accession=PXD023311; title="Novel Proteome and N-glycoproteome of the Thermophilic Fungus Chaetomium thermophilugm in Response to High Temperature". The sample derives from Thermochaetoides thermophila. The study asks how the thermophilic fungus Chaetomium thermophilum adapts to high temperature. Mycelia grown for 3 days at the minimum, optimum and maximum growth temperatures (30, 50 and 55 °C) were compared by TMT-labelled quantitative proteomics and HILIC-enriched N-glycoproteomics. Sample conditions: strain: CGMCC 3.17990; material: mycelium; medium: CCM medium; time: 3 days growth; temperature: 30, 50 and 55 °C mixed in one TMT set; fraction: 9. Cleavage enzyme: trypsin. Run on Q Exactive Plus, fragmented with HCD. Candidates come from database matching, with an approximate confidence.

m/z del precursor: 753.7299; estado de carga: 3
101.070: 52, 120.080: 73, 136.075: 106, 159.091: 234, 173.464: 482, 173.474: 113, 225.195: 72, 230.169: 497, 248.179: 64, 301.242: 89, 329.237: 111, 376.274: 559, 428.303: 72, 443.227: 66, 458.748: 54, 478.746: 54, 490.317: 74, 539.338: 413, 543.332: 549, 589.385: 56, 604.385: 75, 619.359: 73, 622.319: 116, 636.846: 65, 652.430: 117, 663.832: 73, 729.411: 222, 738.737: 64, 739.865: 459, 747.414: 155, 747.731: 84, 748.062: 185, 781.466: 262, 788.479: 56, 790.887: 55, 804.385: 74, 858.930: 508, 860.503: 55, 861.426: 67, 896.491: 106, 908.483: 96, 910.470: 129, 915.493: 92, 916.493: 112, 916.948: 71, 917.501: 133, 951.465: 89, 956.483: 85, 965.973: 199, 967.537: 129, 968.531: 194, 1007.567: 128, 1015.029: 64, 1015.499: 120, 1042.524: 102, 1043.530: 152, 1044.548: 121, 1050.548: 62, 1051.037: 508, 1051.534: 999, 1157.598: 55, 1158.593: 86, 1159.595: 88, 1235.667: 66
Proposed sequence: unassigned
Measured neutral mass: 2258.168 Da